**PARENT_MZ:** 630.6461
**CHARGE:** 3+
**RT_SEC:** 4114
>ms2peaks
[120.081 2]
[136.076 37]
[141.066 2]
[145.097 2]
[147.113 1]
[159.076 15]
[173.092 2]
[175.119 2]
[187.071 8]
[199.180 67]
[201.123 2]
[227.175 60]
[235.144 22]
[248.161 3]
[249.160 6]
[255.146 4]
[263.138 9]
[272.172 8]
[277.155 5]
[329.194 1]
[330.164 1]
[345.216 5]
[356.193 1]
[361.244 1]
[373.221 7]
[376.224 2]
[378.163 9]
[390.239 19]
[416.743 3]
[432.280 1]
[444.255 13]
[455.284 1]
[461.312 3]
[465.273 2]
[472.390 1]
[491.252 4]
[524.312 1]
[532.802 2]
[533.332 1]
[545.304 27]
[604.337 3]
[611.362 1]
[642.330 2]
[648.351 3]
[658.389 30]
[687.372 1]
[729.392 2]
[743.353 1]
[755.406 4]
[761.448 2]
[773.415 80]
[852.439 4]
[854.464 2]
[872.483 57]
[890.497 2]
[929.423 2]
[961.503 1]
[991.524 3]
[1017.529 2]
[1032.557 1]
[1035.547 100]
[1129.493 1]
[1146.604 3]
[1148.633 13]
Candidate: DAGSYLHNAAELDTALTK
Estimated probability: 0.99
Runners-up: none in contention
PTMs: none; Formula: C81H128N22O30; Monoisotopic mass: 1888.9167 Da; Mass error: -0.1 ppm; Matched intensity: 22%; Backbone bonds with an ion: 13 of 17; Order not shown by the fragments: D1-A2, G3-L6
What each peak is: 147.113 -> y1, 248.161 -> y2, 361.244 -> y3, 432.280 -> y4, 533.332 -> y5, 648.351 -> y6, 761.448 -> y7, 890.497 -> y8, 961.503 -> y9, 1032.557 -> y10, 1146.604 -> y11, 642.330 -> y12^2, 852.439 -> y16^2, 187.071 -> b2, 929.423 -> b9, 1129.493 -> b11, 872.483 -> y8-H2O, 159.076 -> a2, 330.164 -> internal LDT, 136.076 -> immonium Y
Looks chimeric with: ILYVDLTATPR, 2+, precursor 631.36. Ions: 175.119 -> y1, 227.175 -> b2, 272.172 -> y2, 373.221 -> y3, 390.239 -> b3, 444.255 -> y4, 545.304 -> y5, 604.337 -> b5, 658.389 -> y6, 773.415 -> y7, 1035.547 -> y9, 1148.633 -> y10

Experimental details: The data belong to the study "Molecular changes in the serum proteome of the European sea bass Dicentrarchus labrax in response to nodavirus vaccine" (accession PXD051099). The sample under study is from Dicentrarchus labrax. Recorded for this sample: material: blood serum. Enzyme used for proteolysis: trypsin. Run on Orbitrap Exploris 480.